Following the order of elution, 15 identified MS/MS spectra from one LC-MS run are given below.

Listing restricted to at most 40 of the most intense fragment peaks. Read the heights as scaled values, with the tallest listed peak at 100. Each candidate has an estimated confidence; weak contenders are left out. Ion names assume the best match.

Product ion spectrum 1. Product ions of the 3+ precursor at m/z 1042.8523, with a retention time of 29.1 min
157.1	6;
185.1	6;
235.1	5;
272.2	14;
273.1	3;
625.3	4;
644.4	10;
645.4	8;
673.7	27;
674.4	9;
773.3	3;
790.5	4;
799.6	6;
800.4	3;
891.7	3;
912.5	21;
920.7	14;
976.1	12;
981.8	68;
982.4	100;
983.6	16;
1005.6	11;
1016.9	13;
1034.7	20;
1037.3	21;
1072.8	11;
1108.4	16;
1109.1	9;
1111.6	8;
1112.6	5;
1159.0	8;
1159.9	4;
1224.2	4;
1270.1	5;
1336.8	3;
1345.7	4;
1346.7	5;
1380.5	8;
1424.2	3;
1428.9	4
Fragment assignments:
272.2	y(2) +PR
912.5	y(8)
983.6	y(9) +A
1111.6	y(10) +Q
1345.7	y(12) +PH
673.7	y(12)^2
1159.0	y(22)^2
981.8	y(28)^3
185.1	b(2) +LA
891.7	b(18)^2
1072.8	b(21)^2 +PHQ
1108.4	b(22)^2 +A
1112.6	y(10) iso1
Sequence: LAPSPSEEPRQASGSSAEPHQAPLLSTEPR
Confidence: probable, 90%
Modified residues: none; Bonds covered: 7 of 29; Taxon: Mus musculus

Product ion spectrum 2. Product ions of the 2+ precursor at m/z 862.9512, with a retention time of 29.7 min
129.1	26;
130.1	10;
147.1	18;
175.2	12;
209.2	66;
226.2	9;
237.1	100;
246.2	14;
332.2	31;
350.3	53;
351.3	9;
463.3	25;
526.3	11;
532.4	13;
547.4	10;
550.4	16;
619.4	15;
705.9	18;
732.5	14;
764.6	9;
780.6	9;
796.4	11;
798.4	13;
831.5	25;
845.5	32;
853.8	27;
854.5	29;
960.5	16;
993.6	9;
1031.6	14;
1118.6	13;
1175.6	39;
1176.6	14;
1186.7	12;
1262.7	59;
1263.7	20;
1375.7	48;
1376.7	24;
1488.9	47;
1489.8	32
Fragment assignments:
175.2	y(1) +R
619.4	y(6)
732.5	y(7) +I
831.5	y(8) +V
960.5	y(9) +E
1031.6	y(10) +A
1118.6	y(11) +S
1175.6	y(12) +G
1262.7	y(13) +S
1375.7	y(14) +L
1488.9	y(15) +I
237.1	b(2) +HV
350.3	b(3) +I
463.3	b(4) +L
550.4	b(5) +S
993.6	b(10)
332.2	b(3)-H2O
209.2	a(2)
532.4	b(5)-H2O or y(5)
853.8	prec-H2O^2
351.3	b(3) iso1
1176.6	y(12) iso1
1263.7	y(13) iso1
1376.7	y(14) iso1
1489.8	y(15) iso1
Sequence: HVILSGSAEVISNEGGR
Confidence: confident, 99%
Modified residues: none; Bonds covered: 11 of 16; Taxon: Mus musculus

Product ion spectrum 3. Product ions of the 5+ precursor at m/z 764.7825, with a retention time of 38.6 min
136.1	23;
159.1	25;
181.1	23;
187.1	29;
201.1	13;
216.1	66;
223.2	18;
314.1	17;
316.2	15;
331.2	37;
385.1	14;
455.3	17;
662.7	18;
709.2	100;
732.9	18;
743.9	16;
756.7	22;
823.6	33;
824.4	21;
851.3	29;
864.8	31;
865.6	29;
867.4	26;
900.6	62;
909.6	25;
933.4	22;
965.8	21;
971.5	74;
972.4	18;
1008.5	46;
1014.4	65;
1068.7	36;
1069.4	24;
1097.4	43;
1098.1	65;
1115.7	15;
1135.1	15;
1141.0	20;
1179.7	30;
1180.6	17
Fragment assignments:
709.2	y(5)
1179.7	y(9)
864.8	y(14)^2
662.7	y(16)^3 +KK
743.9	y(18)^3 +ED
867.4	y(21)^3 +ELK
900.6	y(22)^3 +V
933.4	y(23)^3 +V
971.5	y(24)^3 +N
1068.7	y(26)^3 +YQ
1097.4	y(27)^3 +S
216.1	b(2) +SQ
331.2	b(3) +D
455.3	b(8)^2
314.1	b(3)-NH3
385.1	b(4)-NH3
909.6	b(8) or b(16)-H2O^2
136.1	imm. Y
1180.6	y(9) iso1
Sequence: SQDAESYQNVVELKEDKKPQNPIQDNLENYRK
Confidence: probable, 90%
Modified residues: none; Bonds covered: 13 of 31; Taxon: Mus musculus

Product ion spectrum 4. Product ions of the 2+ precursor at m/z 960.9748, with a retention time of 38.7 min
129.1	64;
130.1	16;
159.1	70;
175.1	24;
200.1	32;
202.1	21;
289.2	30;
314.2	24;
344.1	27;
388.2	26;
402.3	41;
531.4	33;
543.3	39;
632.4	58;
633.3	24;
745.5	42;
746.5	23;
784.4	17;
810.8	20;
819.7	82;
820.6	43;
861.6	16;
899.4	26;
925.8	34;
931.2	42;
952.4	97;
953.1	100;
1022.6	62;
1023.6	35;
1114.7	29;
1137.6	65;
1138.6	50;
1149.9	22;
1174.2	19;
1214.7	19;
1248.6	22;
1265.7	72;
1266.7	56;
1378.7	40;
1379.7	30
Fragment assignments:
175.1	y(1) +R
289.2	y(2) +N
402.3	y(3) +L
531.4	y(4) +E
632.4	y(5) +T
745.5	y(6) +L
1022.6	y(8) +NY
1137.6	y(9) +D
1265.7	y(10) +Q
1378.7	y(11) +L
861.6	y(14)^2 +NND
925.8	y(15)^2 +K
200.1	b(2) +AK
314.2	b(3) +N
543.3	b(5) +ND
784.4	b(7) +LQ
899.4	b(8) +D
1248.6	y(10)-NH3
952.4	prec-H2O^2
633.3	y(5) iso1
746.5	y(6) iso1
1023.6	y(8) iso1
1138.6	y(9) iso1
1266.7	y(10) iso1
1379.7	y(11) iso1
Sequence: AKNNDLQDNYLTELNR
Confidence: confident, 99%
Modified residues: none; Bonds covered: 13 of 15; Taxon: Mus musculus

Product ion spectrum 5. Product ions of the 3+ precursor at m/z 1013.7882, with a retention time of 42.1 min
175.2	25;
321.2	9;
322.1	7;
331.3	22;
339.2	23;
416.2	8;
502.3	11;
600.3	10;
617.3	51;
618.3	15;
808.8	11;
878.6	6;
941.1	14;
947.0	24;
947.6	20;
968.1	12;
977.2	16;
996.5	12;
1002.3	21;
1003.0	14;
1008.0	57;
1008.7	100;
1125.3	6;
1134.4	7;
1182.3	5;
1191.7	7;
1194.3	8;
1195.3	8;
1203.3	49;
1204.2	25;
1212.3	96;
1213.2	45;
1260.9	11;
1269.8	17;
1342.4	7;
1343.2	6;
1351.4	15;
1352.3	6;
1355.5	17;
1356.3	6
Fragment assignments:
175.2	y(1) +R
331.3	y(2) +R
977.2	y(14)^2
1212.3	y(18)^2
808.8	y(18)^3
1269.8	y(19)^2 +D
1351.4	y(20)^2 +Y
947.0	y(21)^3 +H
339.2	b(3) +SNH
502.3	b(4) +Y
617.3	b(5) +D
1355.5	b(21)^2
968.1	y(14)-H2O^2
1203.3	y(18)-H2O^2
1342.4	y(20)-H2O^2
321.2	b(3)-H2O
600.3	b(5)-NH3
941.1	y(21)-H2O^3 or y(21)-NH3^3
1008.0	prec-H2O^3
618.3	b(5) iso1
Sequence: SNHYDPEEDEEYYRKQLSYFDRR
Confidence: probable, 90%
Modified residues: none; Bonds covered: 7 of 22; Taxon: Mus musculus

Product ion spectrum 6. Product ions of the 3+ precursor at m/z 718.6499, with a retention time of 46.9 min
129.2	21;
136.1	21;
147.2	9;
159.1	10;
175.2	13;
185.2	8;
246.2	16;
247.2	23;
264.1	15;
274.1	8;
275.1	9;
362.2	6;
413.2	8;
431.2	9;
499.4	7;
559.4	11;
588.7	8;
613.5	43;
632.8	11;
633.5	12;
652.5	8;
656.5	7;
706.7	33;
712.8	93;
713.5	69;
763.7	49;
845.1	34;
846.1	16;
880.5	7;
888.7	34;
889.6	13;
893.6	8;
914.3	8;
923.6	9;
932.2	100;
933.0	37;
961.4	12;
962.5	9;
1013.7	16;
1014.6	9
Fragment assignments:
175.2	y(1) +R
961.4	y(8)
559.4	y(9)^2 +R
632.8	y(10)^2 +F
706.7	y(11)^2 +F
763.7	y(12)^2 +N
845.1	y(13)^2 +Y
888.7	y(14)^2 +S
932.2	y(15)^2 +S
1013.7	y(16)^2 +Y
274.1	b(2)-H2O
275.1	b(2)-NH3
362.2	b(3)-NH3
880.5	b(14)-H2O^2
264.1	a(2)
712.8	prec-H2O^3
136.1	imm. Y
962.5	y(8) iso1
Sequence: QYSSYNFFRPDNEEAMR
Confidence: confident, 99%
Modified residues: none; Bonds covered: 10 of 16; Taxon: Mus musculus

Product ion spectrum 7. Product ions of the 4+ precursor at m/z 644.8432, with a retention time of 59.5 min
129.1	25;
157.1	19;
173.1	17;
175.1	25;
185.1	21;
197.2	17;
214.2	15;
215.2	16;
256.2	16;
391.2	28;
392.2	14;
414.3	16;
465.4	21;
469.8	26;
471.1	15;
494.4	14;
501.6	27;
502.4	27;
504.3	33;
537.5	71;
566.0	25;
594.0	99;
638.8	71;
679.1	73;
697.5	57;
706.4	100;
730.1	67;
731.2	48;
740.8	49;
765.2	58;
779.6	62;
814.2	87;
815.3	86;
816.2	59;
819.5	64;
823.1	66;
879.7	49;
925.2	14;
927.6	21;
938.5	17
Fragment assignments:
175.1	y(1) +R
391.2	y(3) +SE
504.3	y(4) +L
706.4	y(6) +TT
819.5	y(7) +L
927.6	b(8)
779.6	b(15)^2
823.1	b(16)^2 +S
879.7	b(17)^2 +L
157.1	y(1)-H2O
129.1	a(1)
Sequence: RLTLKDSIGGTGDQDSLLTTLSER
Confidence: probable, 90%
Modified residues: none; Bonds covered: 8 of 23; Taxon: Mus musculus

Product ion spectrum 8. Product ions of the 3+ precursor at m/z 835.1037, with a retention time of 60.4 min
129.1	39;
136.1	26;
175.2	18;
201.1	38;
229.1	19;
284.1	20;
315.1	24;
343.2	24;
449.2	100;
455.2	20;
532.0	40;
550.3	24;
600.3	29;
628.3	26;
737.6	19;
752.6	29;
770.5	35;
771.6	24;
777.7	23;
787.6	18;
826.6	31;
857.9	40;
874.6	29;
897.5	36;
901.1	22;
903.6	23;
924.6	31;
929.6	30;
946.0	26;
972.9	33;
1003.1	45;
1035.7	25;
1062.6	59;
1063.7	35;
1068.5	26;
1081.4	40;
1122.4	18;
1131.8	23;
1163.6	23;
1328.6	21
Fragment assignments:
600.3	y(5)
737.6	y(6) +H
1062.6	y(9) +PEV
532.0	y(9)^2
315.1	b(3) +KSV
874.6	b(8)
1328.6	b(12)
129.1	y(1)-H2O
1035.7	y(18)-H2O^2
1063.7	y(9) iso1
Sequence: KSVTEDLTPIEDIPEVHPDLQK
Confidence: probable, 90%
Modified residues: none; Bonds covered: 6 of 21; Taxon: Mus musculus

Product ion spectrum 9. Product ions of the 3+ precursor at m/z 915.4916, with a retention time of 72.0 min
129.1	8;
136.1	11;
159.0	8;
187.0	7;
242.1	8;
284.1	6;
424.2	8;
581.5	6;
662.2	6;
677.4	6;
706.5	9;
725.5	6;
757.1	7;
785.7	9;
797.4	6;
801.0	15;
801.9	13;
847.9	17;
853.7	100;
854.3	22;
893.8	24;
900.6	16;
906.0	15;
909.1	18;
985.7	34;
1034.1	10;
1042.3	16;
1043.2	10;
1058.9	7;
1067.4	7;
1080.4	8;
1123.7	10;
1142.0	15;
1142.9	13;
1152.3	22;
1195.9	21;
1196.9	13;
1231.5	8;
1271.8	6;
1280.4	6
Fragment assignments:
801.0	y(16)^2
900.6	y(18)^2 +AQ
985.7	y(20)^2 +GL
1042.3	y(21)^2 +L
1123.7	y(22)^2 +Y
1152.3	y(23)^2 +G
1195.9	y(24)^2 +S
1231.5	y(25)^2 +A
853.7	y(26)^3 +P
187.0	b(2) +GE
284.1	b(3) +P
662.2	b(7)
159.0	a(2)
136.1	imm. Y
Sequence: GEPASGYLGLAQGLLEGAGRPPAPRPGR
Confidence: probable, 90%
Modified residues: none; Bonds covered: 9 of 27; Taxon: Mus musculus

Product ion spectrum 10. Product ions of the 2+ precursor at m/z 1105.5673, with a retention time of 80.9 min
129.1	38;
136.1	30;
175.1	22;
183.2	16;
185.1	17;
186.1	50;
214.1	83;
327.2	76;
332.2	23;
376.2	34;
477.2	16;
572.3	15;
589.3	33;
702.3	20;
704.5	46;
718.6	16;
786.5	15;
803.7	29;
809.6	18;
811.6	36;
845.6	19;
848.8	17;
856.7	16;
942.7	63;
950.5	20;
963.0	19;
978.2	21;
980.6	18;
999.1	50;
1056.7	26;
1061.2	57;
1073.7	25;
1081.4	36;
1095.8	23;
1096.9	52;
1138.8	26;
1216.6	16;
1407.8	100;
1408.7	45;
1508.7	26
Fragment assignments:
332.2	y(3) +NAK
1138.8	y(10)
1407.8	y(13) +PGD
704.5	y(13)^2
1508.7	y(14) +T
811.6	y(15)^2 +I
942.7	y(17)^2 +FD
999.1	y(18)^2 +I
214.1	b(2) +NV
327.2	b(3) +I
589.3	b(5) +FD
702.3	b(6) +I
129.1	y(1)-H2O
572.3	b(5)-NH3
786.5	b(7)-NH3
186.1	a(2)
1096.9	prec-H2O^2
1408.7	y(13) iso1
Sequence: NVIFDITPGDEAGRFFVNAK
Confidence: probable, 90%
Modified residues: none; Bonds covered: 7 of 19; Taxon: Mus musculus

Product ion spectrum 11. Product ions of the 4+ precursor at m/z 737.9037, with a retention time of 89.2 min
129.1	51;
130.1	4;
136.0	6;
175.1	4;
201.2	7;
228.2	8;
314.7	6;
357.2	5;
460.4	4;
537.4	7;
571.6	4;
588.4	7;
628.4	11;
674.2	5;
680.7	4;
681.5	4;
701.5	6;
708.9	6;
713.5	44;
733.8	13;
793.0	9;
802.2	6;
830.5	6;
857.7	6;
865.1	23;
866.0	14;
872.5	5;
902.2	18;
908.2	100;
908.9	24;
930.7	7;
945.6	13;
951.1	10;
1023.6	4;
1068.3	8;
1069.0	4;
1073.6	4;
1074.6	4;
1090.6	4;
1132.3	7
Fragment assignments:
175.1	y(1) +R
460.4	y(4) +TAL
588.4	y(5) +Q
701.5	y(6) +L
830.5	y(7) +E
945.6	y(8) +D
537.4	y(9)^2 +K
802.2	y(14)^2
1068.3	y(18)^2
1132.3	y(19)^2 +Q
865.1	y(22)^3 +SEI
908.2	y(23)^3 +E
228.2	b(2) +VK
357.2	b(3) +E
1090.6	b(9)
628.4	y(11)-H2O^2
793.0	y(20)^3 or y(14)-H2O^2
902.2	y(23)-H2O^3 or y(23)-NH3^3
733.8	prec-H2O^4
136.0	imm. Y
Sequence: VKESEIQYLKQEISSLKDELQTALR
Confidence: confident, 99%
Modified residues: none; Bonds covered: 13 of 24; Taxon: Mus musculus

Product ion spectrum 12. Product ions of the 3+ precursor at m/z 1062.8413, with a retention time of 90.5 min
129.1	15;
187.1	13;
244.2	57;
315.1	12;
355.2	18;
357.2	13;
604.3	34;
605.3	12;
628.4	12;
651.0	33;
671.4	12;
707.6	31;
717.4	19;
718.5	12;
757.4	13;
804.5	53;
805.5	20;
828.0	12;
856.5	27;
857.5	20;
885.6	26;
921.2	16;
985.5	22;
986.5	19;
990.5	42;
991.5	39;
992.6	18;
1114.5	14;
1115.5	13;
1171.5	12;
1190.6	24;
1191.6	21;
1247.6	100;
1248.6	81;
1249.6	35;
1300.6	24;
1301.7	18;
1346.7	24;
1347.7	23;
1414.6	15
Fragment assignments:
244.2	y(2) +PK
187.1	y(3)^2 +E
604.3	y(6) +GSS
717.4	y(7) +L
804.5	y(8) +S
990.5	y(9) +W
1190.6	y(11) +EA
1247.6	y(12) +G
1346.7	y(13) +V
757.4	b(8)
856.5	b(9) +V
985.5	b(10) +E
1114.5	b(11) +E
1171.5	b(12) +G
1300.6	b(13) +E
651.0	b(13)^2
707.6	b(14)^2 +L
828.0	b(16)^2 +LQ
885.6	b(17)^2 +D
921.2	b(18)^2 +A
129.1	y(1)-H2O
355.2	y(3)-H2O
605.3	y(6) iso1
805.5	y(8) iso1
1191.6	y(11) iso1
1248.6	y(12) iso1
1301.7	b(13) iso1
1347.7	y(13) iso1
Sequence: GQGGEEKAVEEGELLQDAVGEAWSLGSSEPK
Confidence: confident, 99%
Modified residues: none; Bonds covered: 18 of 30; Taxon: Mus musculus

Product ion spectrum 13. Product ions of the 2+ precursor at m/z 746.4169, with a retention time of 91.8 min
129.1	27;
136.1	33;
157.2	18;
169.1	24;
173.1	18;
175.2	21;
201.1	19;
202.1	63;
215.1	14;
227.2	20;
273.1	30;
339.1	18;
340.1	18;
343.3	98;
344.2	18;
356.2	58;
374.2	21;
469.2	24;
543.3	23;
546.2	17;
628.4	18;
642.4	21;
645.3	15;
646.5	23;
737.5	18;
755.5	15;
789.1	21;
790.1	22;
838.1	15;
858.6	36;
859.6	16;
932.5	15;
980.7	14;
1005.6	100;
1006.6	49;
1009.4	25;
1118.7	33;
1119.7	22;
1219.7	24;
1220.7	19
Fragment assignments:
343.3	y(3) +PVK
543.3	y(5) +SI
642.4	y(6) +V
755.5	y(7) +L
858.6	y(8) +C
1005.6	y(9) +F
1118.7	y(10) +I
1219.7	y(11) +T
202.1	b(2) +SN
273.1	b(3) +A
374.2	b(4) +T
129.1	y(1)-H2O
356.2	b(4)-H2O
469.2	b(5)-H2O
932.5	b(9)-NH3
859.6	y(8) iso1
1006.6	y(9) iso1
1119.7	y(10) iso1
1220.7	y(11) iso1
Sequence: SNATIFCLVSIPVK
Confidence: confident, 99%
Modified residues: none; Bonds covered: 9 of 13; Taxon: Mus musculus

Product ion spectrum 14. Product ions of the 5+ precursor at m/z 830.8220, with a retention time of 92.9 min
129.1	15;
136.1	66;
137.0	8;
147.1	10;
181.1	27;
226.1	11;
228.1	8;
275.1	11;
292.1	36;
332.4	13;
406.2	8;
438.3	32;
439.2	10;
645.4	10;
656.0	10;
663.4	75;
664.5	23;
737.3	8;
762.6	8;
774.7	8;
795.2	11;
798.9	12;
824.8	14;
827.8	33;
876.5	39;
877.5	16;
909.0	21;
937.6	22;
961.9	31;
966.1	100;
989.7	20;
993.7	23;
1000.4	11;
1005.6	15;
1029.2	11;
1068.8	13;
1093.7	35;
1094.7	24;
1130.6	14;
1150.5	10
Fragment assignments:
147.1	y(1) +K
438.3	y(4) +PGH
663.4	y(6) +PK
332.4	y(6)^2
762.6	y(7) +V
876.5	y(8) +N
989.7	y(9) +L
656.0	y(17)^3
292.1	b(2) +YQ
406.2	b(3) +N
1093.7	b(17)^2
1150.5	b(18)^2 +L
1130.6	b(27)^3
129.1	y(1)-H2O
645.4	y(6)-H2O
275.1	b(2)-NH3
136.1	imm. Y
439.2	y(4) iso1
664.5	y(6) iso1
877.5	y(8) iso1
Sequence: YQNLLNEFSRLEERYDDLKEEMTLMLNVPKPGHK
Confidence: probable, 90%
Modified residues: none; Bonds covered: 10 of 33; Taxon: Mus musculus

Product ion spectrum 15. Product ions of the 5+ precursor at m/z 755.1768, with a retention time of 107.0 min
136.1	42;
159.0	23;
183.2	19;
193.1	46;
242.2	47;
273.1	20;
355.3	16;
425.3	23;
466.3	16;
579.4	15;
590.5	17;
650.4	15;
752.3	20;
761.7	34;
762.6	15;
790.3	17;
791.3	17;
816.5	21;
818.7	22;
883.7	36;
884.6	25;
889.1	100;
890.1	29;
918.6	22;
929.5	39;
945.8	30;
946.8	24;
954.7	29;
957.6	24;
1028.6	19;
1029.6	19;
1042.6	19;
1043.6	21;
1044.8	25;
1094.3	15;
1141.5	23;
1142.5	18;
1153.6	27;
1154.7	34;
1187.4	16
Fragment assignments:
425.3	y(3) +YSR
816.5	y(6) +EFD
929.5	y(7) +L
1042.6	y(8) +I
590.5	y(9)^2 +H
790.3	y(12)^2 +DVW
883.7	y(14)^2 +SV
954.7	b(17)^2
1154.7	b(21)^2
1029.6	b(27)^3
945.8	b(17)-H2O^2
193.1	a(2)
136.1	imm. Y
159.0	imm. W
Sequence: GYGLVEGDDRRQFEIATVSVDVWHILEFDYSR
Confidence: probable, 90%
Modified residues: none; Bonds covered: 10 of 31; Taxon: Mus musculus

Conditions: Source species: Mus musculus. Sample conditions: strain: TX1072 female embryonic stem cell line or derived clone; material: embryonic stem cell nuclear extract; extract: anti-FLAG immunoprecipitation, on-bead digest. Digestion: trypsin. Spectra from Orbitrap Fusion, fragmentation method HCD. Low-resolution MS/MS; allow 0.5 m/z on fragment masses.